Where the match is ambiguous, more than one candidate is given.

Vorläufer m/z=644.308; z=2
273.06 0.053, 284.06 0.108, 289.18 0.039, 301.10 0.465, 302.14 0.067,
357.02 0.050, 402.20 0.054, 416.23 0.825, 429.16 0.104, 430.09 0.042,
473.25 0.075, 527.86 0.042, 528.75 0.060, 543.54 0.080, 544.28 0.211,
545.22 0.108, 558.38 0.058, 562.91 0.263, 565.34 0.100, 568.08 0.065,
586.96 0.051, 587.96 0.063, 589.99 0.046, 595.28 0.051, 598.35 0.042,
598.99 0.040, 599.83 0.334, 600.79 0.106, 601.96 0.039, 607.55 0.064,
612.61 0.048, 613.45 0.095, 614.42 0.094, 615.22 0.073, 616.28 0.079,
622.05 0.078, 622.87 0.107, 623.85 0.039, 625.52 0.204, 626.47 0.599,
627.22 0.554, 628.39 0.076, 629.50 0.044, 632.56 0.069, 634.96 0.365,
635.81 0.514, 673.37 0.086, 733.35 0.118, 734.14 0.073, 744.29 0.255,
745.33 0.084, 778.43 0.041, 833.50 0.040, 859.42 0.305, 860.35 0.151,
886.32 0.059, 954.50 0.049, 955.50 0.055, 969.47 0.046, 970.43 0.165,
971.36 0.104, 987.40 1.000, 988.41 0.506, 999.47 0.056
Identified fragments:
- y2, 289.18
- y3, 402.20
- y4, 473.25
- y6, 673.37
- y8, 859.42
- y9, 987.40
- y10^2+, 562.91
- b2, 301.10
- b3, 429.16
- b5, 615.22
- b8, 886.32
- b9, 999.47
- y9-H2O, 969.47
- y9-NH3, 970.43
- b2-NH3, 284.06
- a2, 273.06
- y5 or b4, 544.28
- b6 or y7, 744.29
- precursor-H2O^2+, 634.96
- y8 13C, 860.35
- y9-NH3 13C, 971.36
- y9 13C, 988.41
Putative IDs: {"YHQDAEAAINR": "99%"}
PTMs: none; Molecular formula: C54H82N18O19; Matched intensity: 46%; Bonds covered: 7 of 10; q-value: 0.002; Source protein: Ferritin heavy chain (Fth1, P09528); Protein positions: 13-23; Species: Mus musculus

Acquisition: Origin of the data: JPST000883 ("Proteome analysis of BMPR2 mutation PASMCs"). organism=Mus musculus. Proteolysis was carried out with trypsin. Acquisition instrument: Orbitrap Fusion ETD. Fragment tolerance: 0.5 m/z.